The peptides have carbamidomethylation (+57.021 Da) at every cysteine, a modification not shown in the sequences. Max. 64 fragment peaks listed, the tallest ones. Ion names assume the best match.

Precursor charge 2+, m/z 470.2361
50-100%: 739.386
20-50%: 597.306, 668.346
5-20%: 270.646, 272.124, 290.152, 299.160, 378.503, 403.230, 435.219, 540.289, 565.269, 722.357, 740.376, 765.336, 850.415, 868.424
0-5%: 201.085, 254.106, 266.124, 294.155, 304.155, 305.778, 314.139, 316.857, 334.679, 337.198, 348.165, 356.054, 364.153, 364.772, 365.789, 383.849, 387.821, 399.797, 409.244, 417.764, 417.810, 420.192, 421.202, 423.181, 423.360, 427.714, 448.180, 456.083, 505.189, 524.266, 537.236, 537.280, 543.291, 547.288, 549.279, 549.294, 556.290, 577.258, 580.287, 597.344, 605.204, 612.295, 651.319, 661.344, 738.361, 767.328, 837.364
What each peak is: 403.230 = y3, 540.289 = y4, 270.646 = y4 2+, 597.306 = y5, 299.160 = y5 2+, 668.346 = y6, 334.679 = y6 2+, 739.386 = y7, 868.424 = y8, 201.085 = b2, 272.124 = b3, 537.236 = b6, 580.287 = y5-NH3, 290.152 = y5-H2O 2+, 651.319 = y6-NH3, 722.357 = y7-NH3, 850.415 = y8-H2O, 266.124 = internal-AGH, 294.155 = internal-GHV
ID: AEAAGHVER, 0.99
Mods: none | Monoisotopic mass: 938.4570 Da | Mass error: +0.7 ppm | Explained intensity: 63% | Bonds covered: 6 of 8 | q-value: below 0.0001 | Protein match: FtsZ-localized protein C (fzlC, A0A0H3C3S1) | Observed mass: 938.458 Da

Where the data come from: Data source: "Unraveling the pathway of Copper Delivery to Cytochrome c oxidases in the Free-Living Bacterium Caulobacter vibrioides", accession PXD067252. This one is from Caulobacter vibrioides NA1000. The sample: strain: NA1000; material: whole cells. Digested with trypsin. Source instrument: timsTOF Pro.